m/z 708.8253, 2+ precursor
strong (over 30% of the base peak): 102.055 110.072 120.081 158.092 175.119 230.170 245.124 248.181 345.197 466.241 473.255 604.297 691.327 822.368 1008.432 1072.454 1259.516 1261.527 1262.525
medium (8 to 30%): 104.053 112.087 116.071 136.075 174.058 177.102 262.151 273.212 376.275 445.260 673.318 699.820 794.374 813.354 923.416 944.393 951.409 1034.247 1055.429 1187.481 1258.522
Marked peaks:
intact tag	230.17
y1	175.12
imm. F	120.08
y4	466.24
b1	345.20
y9	1072.45
b7	1008.43
b4	691.33
y2-NH3	245.12
y1-NH3	158.09
b2	473.26
b5	822.37
b3	604.30
imm. E	102.06
b6	951.41
imm. M	104.05
y7	813.35
imm. R-NH3	112.09
y9-NH3	1055.43
p-H2O²⁺	699.82
y2	262.15
b4-H2O	673.32
a5	794.37
y8	944.39
a6	923.42
a2	445.26
Rank 1: [TMT6plex]-DQMSMEGFSR, 99%
Elemental formula: C55[13C]4H94N15[15N]O20S2; Theoretical neutral mass: 1415.6376 Da; Backbone bonds with an ion: 9 of 9; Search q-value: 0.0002; Organism: Mus musculus; Residues the ladder does not order: none

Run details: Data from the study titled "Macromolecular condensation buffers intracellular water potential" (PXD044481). Sample from Mus musculus. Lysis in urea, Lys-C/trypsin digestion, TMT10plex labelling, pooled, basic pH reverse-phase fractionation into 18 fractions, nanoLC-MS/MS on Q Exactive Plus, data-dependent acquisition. Sample details: material: primary lung fibroblasts; tmt channels: control, hypoosmotic, hyperosmotic, low temperature, high temperature (duplicates) mixed in one run. The sample was digested using trypsin. Fragmentation: HCD.